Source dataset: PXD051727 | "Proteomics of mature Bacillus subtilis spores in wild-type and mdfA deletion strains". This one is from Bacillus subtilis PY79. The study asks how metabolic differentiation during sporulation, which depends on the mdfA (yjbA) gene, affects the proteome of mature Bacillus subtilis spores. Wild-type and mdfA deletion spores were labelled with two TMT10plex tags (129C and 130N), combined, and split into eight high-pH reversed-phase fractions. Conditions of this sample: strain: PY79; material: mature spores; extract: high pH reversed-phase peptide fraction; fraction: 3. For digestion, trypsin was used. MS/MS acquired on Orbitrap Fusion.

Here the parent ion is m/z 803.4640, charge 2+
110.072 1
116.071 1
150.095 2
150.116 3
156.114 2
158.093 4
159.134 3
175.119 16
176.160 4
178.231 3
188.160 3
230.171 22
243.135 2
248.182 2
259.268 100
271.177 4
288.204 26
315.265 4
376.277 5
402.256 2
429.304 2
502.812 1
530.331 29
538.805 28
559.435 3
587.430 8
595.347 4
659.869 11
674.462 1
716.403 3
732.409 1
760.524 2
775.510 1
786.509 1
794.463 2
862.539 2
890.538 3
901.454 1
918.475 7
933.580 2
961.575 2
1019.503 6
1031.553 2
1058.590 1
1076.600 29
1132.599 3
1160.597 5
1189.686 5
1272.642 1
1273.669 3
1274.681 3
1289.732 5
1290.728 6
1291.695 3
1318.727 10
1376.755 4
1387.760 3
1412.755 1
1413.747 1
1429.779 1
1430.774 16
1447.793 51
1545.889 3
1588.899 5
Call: (tmt)-K(tmt)SESADLELR
Estimated confidence: 99%
Not ruled out: nothing close
PTMs: a TMT 6/10/11-plex tag on the N-terminus and a TMT 6/10/11-plex tag on K1; Calculated monoisotopic mass: 1604.9139 Da; Bond coverage: 8 of 9; Order not fixed by the main ion series: E3-S4
Peaks accounted for:
mz,ion
158.093,y1-NH3
175.119,y1
230.171,tag ion
271.177,y2-NH3
288.204,y2
530.331,y4
538.805,b6(2+)
559.435,a1
587.430,b1
595.347,b7(2+)
659.869,b8(2+)
674.462,b2
716.403,y6
775.510,a3
794.463,prec-H2O(2+)
862.539,a4
890.538,b4
933.580,a5
961.575,b5
1019.503,y9
1058.590,b6-H2O
1076.600,b6
1189.686,b7
1290.728,a8
1318.727,b8